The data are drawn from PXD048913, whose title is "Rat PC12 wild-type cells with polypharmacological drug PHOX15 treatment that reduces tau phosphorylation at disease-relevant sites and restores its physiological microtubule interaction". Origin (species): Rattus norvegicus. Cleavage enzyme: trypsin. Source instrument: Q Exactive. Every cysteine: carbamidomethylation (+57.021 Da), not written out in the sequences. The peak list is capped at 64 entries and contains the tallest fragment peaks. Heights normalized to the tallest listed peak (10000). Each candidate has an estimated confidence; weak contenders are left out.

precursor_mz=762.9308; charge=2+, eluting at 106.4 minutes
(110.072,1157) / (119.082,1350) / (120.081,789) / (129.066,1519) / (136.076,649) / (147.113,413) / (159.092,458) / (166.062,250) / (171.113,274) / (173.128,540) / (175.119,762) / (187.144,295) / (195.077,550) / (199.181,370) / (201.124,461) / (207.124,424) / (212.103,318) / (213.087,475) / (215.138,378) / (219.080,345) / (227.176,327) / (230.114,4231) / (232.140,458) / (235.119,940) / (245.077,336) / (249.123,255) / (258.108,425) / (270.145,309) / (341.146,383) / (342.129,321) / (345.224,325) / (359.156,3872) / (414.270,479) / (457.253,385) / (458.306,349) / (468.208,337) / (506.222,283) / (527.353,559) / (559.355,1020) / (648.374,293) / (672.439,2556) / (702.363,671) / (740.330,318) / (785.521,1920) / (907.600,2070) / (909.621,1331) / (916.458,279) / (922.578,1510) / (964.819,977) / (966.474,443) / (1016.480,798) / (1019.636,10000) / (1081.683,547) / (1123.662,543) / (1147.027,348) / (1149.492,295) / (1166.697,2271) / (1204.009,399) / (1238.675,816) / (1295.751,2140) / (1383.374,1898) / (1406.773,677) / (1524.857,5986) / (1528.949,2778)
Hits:
  TQEFPHILTLIGR (0.99)
PTMs: none | Formula: C70H113N19O19 | Precursor error: +0.7 ppm | Share of listed intensity explained: 66% | Bonds covered: 11 of 12 | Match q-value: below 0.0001 | Source protein: Endoplasmic reticulum aminopeptidase 1 (Erap1, Q9JJ22) | Residues: 818-830 | Species: Rattus norvegicus | Neutral mass: 1523.847 Da | Order not fixed by the main ion series: T1-Q2
Annotation:
(110.072,1157) = H immonium / (119.082,1350) = ? / (120.081,789) = F immonium / (129.066,1519) = ? / (136.076,649) = ? / (147.113,413) = ? / (159.092,458) = ? / (166.062,250) = ? / (171.113,274) = int IG / (173.128,540) = ? / (175.119,762) = y1 / (187.144,295) = int LT-28 / (195.077,550) = ? / (199.181,370) = int IL-28 / (201.124,461) = ? / (207.124,424) = int PH-28 / (212.103,318) = b2-18 / (213.087,475) = b2-17 / (215.138,378) = int LT / (219.080,345) = ? / (227.176,327) = int IL / (230.114,4231) = b2 / (232.140,458) = y2 / (235.119,940) = int PH / (245.077,336) = ? / (249.123,255) = ? / (258.108,425) = int QE / (270.145,309) = ? / (341.146,383) = b3-18 / (342.129,321) = b3-17 / (345.224,325) = y3 / (359.156,3872) = b3 / (414.270,479) = ? / (457.253,385) = ? / (458.306,349) = y4 / (468.208,337) = ? / (506.222,283) = b4 / (527.353,559) = ? / (559.355,1020) = y5 / (648.374,293) = y11(2+) / (672.439,2556) = y6 / (702.363,671) = ? / (740.330,318) = b6 / (785.521,1920) = y7 / (907.600,2070) = ? / (909.621,1331) = ? / (916.458,279) = ? / (922.578,1510) = y8 / (964.819,977) = ? / (966.474,443) = ? / (1016.480,798) = ? / (1019.636,10000) = y9 / (1081.683,547) = ? / (1123.662,543) = ? / (1147.027,348) = ? / (1149.492,295) = ? / (1166.697,2271) = y10 / (1204.009,399) = ? / (1238.675,816) = ? / (1295.751,2140) = y11 / (1383.374,1898) = ? / (1406.773,677) = y12-17 / (1524.857,5986) = precursor / (1528.949,2778) = ?